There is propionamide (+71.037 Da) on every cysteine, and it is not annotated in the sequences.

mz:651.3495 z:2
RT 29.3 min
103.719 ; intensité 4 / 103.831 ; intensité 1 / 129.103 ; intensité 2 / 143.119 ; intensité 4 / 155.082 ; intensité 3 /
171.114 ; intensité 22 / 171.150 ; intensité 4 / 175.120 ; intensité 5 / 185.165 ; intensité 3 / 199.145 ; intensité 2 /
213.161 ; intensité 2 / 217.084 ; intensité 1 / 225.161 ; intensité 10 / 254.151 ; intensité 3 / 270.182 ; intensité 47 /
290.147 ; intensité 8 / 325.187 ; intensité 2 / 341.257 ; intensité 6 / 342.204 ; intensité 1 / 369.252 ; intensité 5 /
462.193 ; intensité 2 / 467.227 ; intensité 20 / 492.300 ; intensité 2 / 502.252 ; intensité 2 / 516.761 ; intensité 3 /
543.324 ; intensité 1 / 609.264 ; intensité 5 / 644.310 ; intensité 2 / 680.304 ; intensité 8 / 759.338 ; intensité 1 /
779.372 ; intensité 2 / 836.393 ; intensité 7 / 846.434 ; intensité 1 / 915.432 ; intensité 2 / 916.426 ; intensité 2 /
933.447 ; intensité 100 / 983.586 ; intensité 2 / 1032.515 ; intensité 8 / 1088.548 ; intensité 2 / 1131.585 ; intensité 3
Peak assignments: 175.120 [y1 +R]; 290.147 [y2 +D]; 462.193 [y4 +GD]; 609.264 [y5 +F]; 680.304 [y6 +A]; 779.372 [y7 +V]; 836.393 [y8 +G]; 933.447 [y9 +P]; 467.227 [y9 2+]; 1032.515 [y10 +V]; 516.761 [y10 2+]; 1131.585 [y11 +V]; 171.114 [b2 +VA]; 270.182 [b3 +V]; 369.252 [b4 +V]; 915.432 [y9-H2O]; 916.426 [y9-NH3]; 143.119 [a2]; 341.257 [a4]; 155.082 [internal-PG]; 171.150 [internal-VV-CO]; 199.145 [internal-VV]; 254.151 [internal-VPG]; 325.187 [internal-PGVA]
Leading candidate: VAVVPGVAFGDDR
Certainty: secure
Modifications: none
Molecular formula: C58H92N16O18
Theoretical neutral mass: 1300.6776 Da
Precursor mass error: +5.3 ppm
Cleavages seen: 10 of 12
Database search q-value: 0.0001

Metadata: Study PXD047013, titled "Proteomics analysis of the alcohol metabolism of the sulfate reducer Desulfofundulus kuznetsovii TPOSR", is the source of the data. Derived from Desulfofundulus sp. TPOSR. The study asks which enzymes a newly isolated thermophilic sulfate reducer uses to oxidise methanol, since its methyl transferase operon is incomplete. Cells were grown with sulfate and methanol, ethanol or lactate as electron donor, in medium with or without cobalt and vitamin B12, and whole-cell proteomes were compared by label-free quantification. The sample: strain: TPOSR (DSM 110707); genome: GCF_011393055.1; material: cells; treatment: lactate (20 mM) as electron donor; time: mid-exponential phase. The digestion used trypsin. Instrument used: Orbitrap Exploris 480. Fragmentation used: HCD.